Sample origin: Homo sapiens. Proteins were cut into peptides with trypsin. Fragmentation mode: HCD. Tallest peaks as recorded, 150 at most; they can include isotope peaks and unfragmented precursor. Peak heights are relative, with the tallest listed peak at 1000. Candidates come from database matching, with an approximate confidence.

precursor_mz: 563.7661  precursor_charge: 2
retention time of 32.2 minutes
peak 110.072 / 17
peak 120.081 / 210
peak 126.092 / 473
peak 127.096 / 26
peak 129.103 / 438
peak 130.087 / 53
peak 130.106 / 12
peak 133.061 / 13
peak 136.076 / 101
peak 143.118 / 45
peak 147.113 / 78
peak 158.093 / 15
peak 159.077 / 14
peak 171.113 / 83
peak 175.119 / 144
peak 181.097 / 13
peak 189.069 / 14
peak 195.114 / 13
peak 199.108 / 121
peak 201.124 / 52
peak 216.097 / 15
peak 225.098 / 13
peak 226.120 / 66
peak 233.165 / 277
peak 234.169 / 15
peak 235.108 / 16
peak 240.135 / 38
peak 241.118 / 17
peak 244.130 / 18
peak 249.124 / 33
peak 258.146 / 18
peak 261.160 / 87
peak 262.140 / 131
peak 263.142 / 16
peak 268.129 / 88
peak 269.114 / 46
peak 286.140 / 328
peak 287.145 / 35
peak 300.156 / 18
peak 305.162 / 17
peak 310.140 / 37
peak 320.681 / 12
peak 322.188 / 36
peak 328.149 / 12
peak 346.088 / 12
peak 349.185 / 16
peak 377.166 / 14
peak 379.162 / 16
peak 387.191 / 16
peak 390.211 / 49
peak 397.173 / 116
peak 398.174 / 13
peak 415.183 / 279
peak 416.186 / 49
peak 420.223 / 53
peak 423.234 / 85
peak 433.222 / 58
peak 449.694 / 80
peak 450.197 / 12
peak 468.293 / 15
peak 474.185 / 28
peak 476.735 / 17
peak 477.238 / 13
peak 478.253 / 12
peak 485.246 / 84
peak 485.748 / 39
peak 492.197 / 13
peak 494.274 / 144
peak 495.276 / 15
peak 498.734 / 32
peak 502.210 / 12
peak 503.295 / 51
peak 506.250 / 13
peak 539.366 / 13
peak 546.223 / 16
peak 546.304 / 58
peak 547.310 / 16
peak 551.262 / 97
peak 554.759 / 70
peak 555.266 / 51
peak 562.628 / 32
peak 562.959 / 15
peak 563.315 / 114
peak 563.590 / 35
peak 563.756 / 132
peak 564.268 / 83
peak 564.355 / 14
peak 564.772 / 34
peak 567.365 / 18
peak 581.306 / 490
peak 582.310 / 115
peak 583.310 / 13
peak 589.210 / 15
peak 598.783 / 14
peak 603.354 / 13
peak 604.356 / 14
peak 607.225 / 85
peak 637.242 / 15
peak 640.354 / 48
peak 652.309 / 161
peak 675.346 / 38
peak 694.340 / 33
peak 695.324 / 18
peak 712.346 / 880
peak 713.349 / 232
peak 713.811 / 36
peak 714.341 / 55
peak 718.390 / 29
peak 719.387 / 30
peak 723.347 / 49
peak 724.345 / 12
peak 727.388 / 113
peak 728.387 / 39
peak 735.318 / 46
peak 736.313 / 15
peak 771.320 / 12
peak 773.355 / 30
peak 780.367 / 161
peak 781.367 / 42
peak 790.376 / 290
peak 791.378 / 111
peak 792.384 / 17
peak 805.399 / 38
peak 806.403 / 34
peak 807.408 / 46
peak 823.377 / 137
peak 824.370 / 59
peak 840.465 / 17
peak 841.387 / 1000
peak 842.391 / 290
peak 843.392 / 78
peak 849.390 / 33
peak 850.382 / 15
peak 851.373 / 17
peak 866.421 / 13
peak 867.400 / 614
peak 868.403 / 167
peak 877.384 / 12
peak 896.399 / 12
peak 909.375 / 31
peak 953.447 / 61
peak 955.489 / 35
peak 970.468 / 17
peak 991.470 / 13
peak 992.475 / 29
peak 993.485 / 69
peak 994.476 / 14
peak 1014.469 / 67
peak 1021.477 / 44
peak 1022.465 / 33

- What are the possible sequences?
  [Acetyl]-DKEMSATFR
Probability: 99%

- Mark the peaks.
  120.081 Imm-F; 158.093 y1-NH3; 159.077 int. SA; 175.119 y1; 249.124 int. TF; 258.146 a2; 268.129 b2-H2O; 269.114 b2-NH3; 286.140 b2; 287.145 b2 13C; 305.162 y2-NH3; 322.188 y2; 387.191 a3; 397.173 b3-H2O; 398.174 b3-H2O 13C; 415.183 b3; 416.186 b3 13C; 423.234 y3; 476.735 y8-NH3²⁺; 477.238 y8-NH3²⁺ 13C; 485.246 y8²⁺; 485.748 y8²⁺ 13C; 494.274 y4; 495.276 y4 13C; 546.223 b4; 554.759 precursor-H2O²⁺; 555.266 precursor-H2O²⁺ 13C; 581.306 y5; 582.310 y5 13C; 583.310 y5 13C2; 694.340 y6-H2O; 695.324 y6-NH3; 712.346 y6; 713.349 y6 13C; 823.377 y7-H2O; 824.370 y7-NH3; 841.387 y7; 842.391 y7 13C; 843.392 y7 13C2